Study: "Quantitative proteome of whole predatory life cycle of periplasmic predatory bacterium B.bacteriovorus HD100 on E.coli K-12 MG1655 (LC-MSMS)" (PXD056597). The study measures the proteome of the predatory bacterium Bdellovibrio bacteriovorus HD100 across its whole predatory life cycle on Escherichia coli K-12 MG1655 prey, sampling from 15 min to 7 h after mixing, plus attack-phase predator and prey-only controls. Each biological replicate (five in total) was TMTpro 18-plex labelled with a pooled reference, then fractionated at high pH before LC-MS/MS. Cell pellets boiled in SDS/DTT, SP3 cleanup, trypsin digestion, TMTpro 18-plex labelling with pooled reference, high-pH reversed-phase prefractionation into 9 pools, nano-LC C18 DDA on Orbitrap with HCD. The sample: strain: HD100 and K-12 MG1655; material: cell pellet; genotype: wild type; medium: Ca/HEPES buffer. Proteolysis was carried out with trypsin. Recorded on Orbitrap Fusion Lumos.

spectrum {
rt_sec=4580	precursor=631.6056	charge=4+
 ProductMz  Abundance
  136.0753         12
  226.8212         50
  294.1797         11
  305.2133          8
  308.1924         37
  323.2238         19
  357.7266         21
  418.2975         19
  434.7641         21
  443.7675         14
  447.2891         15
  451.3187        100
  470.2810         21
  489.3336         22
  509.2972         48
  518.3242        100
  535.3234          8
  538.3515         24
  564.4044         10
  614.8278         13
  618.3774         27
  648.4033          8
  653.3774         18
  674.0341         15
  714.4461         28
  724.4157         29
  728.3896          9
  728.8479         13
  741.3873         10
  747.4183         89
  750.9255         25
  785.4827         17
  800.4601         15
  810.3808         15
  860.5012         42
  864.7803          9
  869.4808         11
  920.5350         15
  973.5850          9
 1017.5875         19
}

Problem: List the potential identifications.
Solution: (+304.21)-AAAPVATASSDIFPPVADSK(+304.21)
Posterior probability: 0.99

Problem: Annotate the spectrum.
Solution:
- 294.1797: internal-PPV
- 305.2133: cleaved tag
- 447.2891: b2
- 451.3187: y1
- 509.2972: y7^2
- 518.3242: b3
- 538.3515: y2
- 653.3774: y3
- 714.4461: b5
- 724.4157: y4
- 785.4827: b6
- 920.5350: y6
- 1017.5875: y7

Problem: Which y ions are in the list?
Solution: y1, y2, y3, y4, y6 and y7.